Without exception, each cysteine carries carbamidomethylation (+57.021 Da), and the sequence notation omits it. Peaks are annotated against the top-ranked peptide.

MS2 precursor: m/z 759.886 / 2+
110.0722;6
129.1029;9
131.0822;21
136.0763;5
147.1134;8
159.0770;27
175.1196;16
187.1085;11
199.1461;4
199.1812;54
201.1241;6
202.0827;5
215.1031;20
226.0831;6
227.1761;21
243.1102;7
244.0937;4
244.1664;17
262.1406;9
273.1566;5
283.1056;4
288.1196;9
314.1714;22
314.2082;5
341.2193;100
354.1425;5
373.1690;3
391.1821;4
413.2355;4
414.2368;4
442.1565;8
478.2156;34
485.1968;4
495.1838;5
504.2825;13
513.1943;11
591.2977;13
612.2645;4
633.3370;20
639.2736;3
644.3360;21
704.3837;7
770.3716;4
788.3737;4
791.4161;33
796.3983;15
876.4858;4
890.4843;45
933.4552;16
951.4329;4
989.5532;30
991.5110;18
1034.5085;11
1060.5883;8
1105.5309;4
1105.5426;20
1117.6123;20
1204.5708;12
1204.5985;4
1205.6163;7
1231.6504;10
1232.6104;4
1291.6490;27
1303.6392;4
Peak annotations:
ion	m/z
y1	147.11
y2	262.14
y3	391.18
y4	478.22
y5	591.30
y6	704.38
y7	791.42
y8	890.48
y9	989.55
y10	1060.59
y11	1117.61
y12	1231.65
b2	159.08
b3	288.12
y1-H2O	129.10
y3-H2O	373.17
b5-NH3	442.16
b6-NH3	513.19
b7-NH3	612.26
a2	131.08
internal-NGA	243.11
internal-SLI	314.21
Potential peptides:
1. SAENGAVVSLISEDK (0.99)
PTMs: none | Bond coverage: 13 of 14 | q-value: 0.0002 | From protein: Elongation factor Ts (tsf, A0ABY3YYW5) | Protein positions: 56-70 | Species: Streptomyces rimosus | Residues the ladder does not order: S1-A2

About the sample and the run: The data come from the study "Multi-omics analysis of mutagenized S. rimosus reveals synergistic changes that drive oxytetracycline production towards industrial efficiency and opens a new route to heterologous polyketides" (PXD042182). This sample is of Streptomyces rimosus subsp. rimosus origin. Sample details: material: cells. Digestion was done with trypsin. For these measurements the instrument was Q Exactive HF. Fragments with a clear isotope pattern were recalculated as singly charged ions.